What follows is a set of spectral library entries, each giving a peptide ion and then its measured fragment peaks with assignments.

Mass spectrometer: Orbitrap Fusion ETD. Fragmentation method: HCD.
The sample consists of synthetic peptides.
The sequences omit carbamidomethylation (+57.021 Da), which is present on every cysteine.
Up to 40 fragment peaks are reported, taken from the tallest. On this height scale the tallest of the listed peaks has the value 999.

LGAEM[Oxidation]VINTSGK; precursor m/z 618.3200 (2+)
129.102 : 401 y1-H2O+
136.076 : 94
147.113 : 305 y1+
171.113 : 397 b2+
175.119 : 204
178.213 : 158
204.135 : 205 y2+
218.150 : 300
221.103 : 260
242.150 : 263 b3+
249.098 : 999
258.111 : 161 int(GAE)
259.075 : 156
277.086 : 154
291.167 : 385 y3+
362.182 : 461
369.224 : 198
392.216 : 274 y4+
441.182 : 158
463.239 : 89
487.221 : 91
491.223 : 443
506.257 : 712 y5+
508.255 : 88
517.781 : 304
586.320 : 221 precursor-CH4SO++
600.307 : 208
608.800 : 385
609.306 : 482
616.329 : 535
633.360 : 196
646.315 : 690
704.396 : 177
718.406 : 479 y7+
801.451 : 166 y8-CH4SO+
865.443 : 486 y8+
873.438 : 209
959.495 : 88
994.490 : 248 y9+
1122.547 : 295 y11+
Assignment confidence: secure, 99%